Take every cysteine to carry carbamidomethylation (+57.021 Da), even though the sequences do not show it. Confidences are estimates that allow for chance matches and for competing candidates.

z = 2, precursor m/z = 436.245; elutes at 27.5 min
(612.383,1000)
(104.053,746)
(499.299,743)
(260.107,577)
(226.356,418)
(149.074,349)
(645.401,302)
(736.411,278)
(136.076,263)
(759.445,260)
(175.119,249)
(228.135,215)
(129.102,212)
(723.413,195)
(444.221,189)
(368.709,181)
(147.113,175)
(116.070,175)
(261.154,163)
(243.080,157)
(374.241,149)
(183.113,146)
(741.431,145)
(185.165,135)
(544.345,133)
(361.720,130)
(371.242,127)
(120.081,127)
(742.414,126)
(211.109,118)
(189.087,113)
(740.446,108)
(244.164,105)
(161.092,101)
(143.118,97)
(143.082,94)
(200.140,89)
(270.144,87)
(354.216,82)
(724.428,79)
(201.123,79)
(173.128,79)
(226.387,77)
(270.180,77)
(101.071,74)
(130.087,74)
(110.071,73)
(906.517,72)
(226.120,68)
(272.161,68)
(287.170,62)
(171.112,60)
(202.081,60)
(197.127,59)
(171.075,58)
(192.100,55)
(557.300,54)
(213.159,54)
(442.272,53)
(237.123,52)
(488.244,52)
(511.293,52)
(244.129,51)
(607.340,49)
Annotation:
101.071 imm Q
104.053 imm M
175.119 y1
226.120 int GAP
243.080 b2-17
260.107 b2
354.216 y3-17
371.242 y3
499.299 y5
612.383 y6
723.413 y7-17
740.446 y7
What it could be:
- MQIGAPVR, secure
Mods: none
Chemical formula: C37H66N12O10S
Calculated monoisotopic mass: 870.4746 Da
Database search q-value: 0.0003
From protein: Polypeptide N-acetylgalactosaminyltransferase 3 (GALNT3, Q14435)
Organism: Homo sapiens

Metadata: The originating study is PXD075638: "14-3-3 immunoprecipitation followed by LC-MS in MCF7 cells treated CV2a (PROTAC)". The sample was obtained from Homo sapiens. Pan-14-3-3 antibody immunoprecipitation from 1 mg lysate on protein A/G magnetic beads, on-bead trypsin digestion, C18 desalting; nanoLC C18 50 cm, 68 min gradient, Orbitrap Exploris 480, DDA HCD positive mode. The sample: strain: MCF7; material: cells; extract: pan-14-3-3 immunoprecipitation. Digested with trypsin. Fragmentation was carried out by HCD, with Orbitrap Exploris 480 as the instrument.